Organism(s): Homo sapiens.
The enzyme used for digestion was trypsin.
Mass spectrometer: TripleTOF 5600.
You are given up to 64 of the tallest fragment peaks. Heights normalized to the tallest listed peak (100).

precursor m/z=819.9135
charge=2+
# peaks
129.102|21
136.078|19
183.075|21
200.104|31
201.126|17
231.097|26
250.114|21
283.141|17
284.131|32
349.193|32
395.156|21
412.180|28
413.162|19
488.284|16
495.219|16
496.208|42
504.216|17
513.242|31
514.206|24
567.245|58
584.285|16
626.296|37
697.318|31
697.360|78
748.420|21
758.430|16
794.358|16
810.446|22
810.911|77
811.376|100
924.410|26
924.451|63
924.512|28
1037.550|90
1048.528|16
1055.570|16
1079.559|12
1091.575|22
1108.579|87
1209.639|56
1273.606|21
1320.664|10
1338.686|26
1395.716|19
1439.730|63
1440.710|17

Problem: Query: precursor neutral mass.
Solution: Computed: 1637.812 Da. Method: (m/z − 1.00728) × 2.

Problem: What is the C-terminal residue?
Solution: It is lysine (K).

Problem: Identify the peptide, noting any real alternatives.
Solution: QATETAILNANYMAK (0.99)

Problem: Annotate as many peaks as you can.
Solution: y3 +MAK (349.193), y5 +NY (626.296), y7 +NA (811.376), y8 +L (924.451), y9 +I (1037.550), y10 +A (1108.579), y11 +T (1209.639), y12 +E (1338.686), y13 +T (1439.730), b2 +QA (200.104), y1-H2O (129.102), y2-NH3 (201.126), y4-NH3 (495.219), y7-NH3 (794.358), y10-NH3 (1091.575), y12-H2O (1320.664), b2-NH3 (183.075), b3-H2O (283.141), b3-NH3 (284.131), b4-H2O (412.180), b4-NH3 (413.162), b5-H2O (513.242), b5-NH3 (514.206), b7-H2O (697.360), b8-H2O (810.446), b12-NH3 (1273.606), prec-H2O^2 (810.911), internal TE (231.097), imm. Y (136.078)

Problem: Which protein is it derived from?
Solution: Glycine dehydrogenase (decarboxylating), mitochondrial (GLDC, P23378), residues 828 to 842.

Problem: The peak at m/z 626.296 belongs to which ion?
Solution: Peak at m/z 626.296, assigned y5: the last 5 residues (NYMAK), charge 1+.

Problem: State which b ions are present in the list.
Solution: b2.